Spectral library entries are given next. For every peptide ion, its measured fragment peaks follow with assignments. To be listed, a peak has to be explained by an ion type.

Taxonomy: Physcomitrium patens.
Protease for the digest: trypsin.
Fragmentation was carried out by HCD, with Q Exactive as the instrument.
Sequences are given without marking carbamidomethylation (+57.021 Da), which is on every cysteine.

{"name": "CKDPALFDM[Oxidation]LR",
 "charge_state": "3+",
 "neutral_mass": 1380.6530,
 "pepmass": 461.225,
 "mz_values": [120.081,175.119,284.125,288.204,289.130,349.169,371.238,386.149,404.159,435.237,486.267,501.215,544.257,550.265,554.235,572.247,633.338,685.333,697.333,746.412,810.412],
 "intensity_values": [1000,149,58,55,92,93,124,81,169,115,333,82,63,446,76,483,436,196,400,147,107],
 "ann": ["Imm-F","y1","int(DPA)","y2","b2","y5²⁺","y3-CH4SO","b3-H2O","b3","y3","y4-CH4SO","b4","a5","y4","b5-H2O","b5","y5-CH4SO","b6","y5","y6-CH4SO","y6"]}
Reliability: 0.99

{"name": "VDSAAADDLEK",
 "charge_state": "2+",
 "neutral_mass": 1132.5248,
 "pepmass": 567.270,
 "mz_values": [129.102,130.086,147.112,187.107,215.103,284.122,345.138,355.163,504.265,690.328,761.371,832.408,919.441,1034.453],
 "intensity_values": [172,289,195,518,944,285,229,203,403,681,1000,311,873,551],
 "ann": ["y1-H2O","y1-NH3","y1","a2","b2","b3-H2O","int(DSAA)","b4-H2O","y4","y6","y7","y8","y9","y10"]}
Reliability: 0.99

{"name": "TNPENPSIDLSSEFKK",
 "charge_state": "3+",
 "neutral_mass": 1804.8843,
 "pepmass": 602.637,
 "mz_values": [120.082,129.102,188.103,199.071,216.098,363.195,419.740,422.277,530.940,531.277,625.830,674.336,682.855,725.378,787.406,795.899,796.403,838.464,953.486,1066.577,1250.655,1251.651],
 "intensity_values": [293,804,281,360,1000,212,235,209,186,218,247,217,262,620,184,378,589,242,424,183,487,504],
 "ann": ["Imm-F","y1-H2O","a2","b2-NH3","b2","y6²⁺","y7²⁺","y3","y14³⁺","y14³⁺ isotope","y11²⁺","y12-NH3²⁺","y12²⁺","y6","y14-NH3²⁺","y14²⁺","y14²⁺ isotope","y7","y8","y9","y11","y11 isotope"]}
Reliability: 0.99